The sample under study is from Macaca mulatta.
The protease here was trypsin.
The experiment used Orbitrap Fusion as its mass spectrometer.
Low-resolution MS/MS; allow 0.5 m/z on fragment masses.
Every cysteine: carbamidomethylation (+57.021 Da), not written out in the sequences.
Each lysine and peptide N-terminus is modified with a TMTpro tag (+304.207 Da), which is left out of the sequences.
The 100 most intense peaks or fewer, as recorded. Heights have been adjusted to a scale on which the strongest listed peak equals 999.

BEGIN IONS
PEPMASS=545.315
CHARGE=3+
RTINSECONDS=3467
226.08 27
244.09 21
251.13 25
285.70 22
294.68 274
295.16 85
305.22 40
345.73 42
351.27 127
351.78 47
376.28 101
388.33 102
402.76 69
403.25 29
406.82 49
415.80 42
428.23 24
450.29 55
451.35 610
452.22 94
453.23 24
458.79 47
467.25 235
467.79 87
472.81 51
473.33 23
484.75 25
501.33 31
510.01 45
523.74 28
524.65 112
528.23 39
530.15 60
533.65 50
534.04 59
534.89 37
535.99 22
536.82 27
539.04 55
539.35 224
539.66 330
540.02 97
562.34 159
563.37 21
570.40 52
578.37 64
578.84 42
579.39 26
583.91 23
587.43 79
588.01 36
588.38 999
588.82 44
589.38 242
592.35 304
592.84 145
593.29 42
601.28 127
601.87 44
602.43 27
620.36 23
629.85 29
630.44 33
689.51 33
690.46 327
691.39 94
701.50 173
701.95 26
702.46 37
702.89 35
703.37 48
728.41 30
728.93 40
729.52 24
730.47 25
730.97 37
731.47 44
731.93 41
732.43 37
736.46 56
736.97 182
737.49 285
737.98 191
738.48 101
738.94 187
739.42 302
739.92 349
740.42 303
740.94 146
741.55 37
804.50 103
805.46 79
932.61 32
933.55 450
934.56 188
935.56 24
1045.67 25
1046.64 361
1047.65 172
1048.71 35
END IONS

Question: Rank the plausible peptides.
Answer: AWQNEIHK, 99%

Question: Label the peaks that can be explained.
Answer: 294.68 [y2(2+)] | 351.27 [y3(2+)] | 376.28 [b1] | 415.80 [y4(2+)] | 451.35 [y1] | 452.22 [y1 iso1] | 467.25 [b5(2+)] | 472.81 [y5(2+)] | 536.82 [y6(2+)] | 539.66 [precursor-H2O(3+)] | 562.34 [b2] | 563.37 [b2 iso1] | 570.40 [y2-H2O] | 588.38 [y2] | 592.35 [b7(2+)] | 629.85 [y7(2+)] | 690.46 [b3] | 691.39 [b3 iso1] | 701.50 [y3] | 804.50 [b4] | 933.55 [b5] | 934.56 [b5 iso1] | 1046.64 [b6] | 1047.65 [b6 iso1]